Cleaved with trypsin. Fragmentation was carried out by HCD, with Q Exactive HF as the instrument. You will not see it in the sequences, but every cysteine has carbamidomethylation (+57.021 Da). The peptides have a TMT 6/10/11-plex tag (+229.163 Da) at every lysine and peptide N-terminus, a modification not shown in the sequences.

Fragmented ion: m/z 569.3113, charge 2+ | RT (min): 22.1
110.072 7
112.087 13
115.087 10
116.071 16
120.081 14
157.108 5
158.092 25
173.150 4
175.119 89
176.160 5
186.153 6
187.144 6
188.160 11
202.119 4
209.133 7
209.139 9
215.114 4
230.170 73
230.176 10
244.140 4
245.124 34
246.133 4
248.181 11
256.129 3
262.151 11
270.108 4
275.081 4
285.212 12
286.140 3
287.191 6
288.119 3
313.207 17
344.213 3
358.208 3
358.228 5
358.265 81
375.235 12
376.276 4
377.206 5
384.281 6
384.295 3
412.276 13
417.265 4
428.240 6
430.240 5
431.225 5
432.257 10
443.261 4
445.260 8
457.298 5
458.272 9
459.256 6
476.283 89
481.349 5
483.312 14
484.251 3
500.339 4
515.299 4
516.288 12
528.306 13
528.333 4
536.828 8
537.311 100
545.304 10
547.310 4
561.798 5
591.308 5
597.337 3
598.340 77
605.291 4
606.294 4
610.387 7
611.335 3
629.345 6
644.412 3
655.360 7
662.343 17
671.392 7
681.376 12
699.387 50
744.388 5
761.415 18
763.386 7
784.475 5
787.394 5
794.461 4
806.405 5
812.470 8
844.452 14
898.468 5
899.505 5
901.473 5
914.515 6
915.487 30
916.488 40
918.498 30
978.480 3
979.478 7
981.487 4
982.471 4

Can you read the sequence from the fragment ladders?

A neutral mass of 1136.608 Da follows from the precursor at m/z 569.3113 with charge 2+.

Here is the y series, read from the C-terminus and starting from water plus a proton (19.018):
y1 175.119: +156.101 = R
y2 262.151: +87.032 = S
y3 375.235: +113.084 = L/I
y5 591.308: +216.073 = a mass that would fit D + T, or E + S
y7 761.415: +170.107 = a mass that would fit A + V, or G + L/I
The gap from the last y ion to the whole peptide (MH+) is 376.20, which corresponds to M(+15.99) with the terminal +229.16

Start at 1.007 (a proton) and follow the b series from the N-terminus:
b1 377.206: +376.199 = M(+15.99) with the terminal +229.16
b3 547.310: +170.104 = a mass that would fit A + V, or G + L/I
b4 662.343: +115.033 = D
b5 763.386: +101.043 = T
Mass difference, last b ion to MH+ minus H2O: 356.22 = residues left unassigned

Putting the steps together: M(ox){170.104}DTLSR. This is not a full sequence. Each L may be isoleucine.

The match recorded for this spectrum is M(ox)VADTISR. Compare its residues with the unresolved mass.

Gap 170.104 -> VA (170.106)
Calculated mass 1136.606 Da; observed 1136.608 Da.

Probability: 99%
Ion assignments:
  537.311 precursor-CH4SO(2+)
  175.119 y1
  598.340 b4-CH4SO
  230.170 intact tag
  699.387 b5-CH4SO
  245.124 y2-NH3
  158.092 y1-NH3
  761.415 y7
  662.343 b4
  483.312 b3-CH4SO
  412.276 b2-CH4SO
  112.087 R-NH3 immonium
  375.235 y3
  262.151 y2
  458.272 y4-H2O
  812.470 b6-CH4SO
  763.386 b5
  459.256 y4-NH3
  744.388 y7-NH3
  157.108 y1-H2O
  899.505 b7-CH4SO
  377.206 b1
  591.308 y5
  270.108 int(ADT-H2O)
  244.140 y2-H2O
  547.310 b3
  358.208 y3-NH3
  288.119 int(ADT)
  286.140 int(VAD)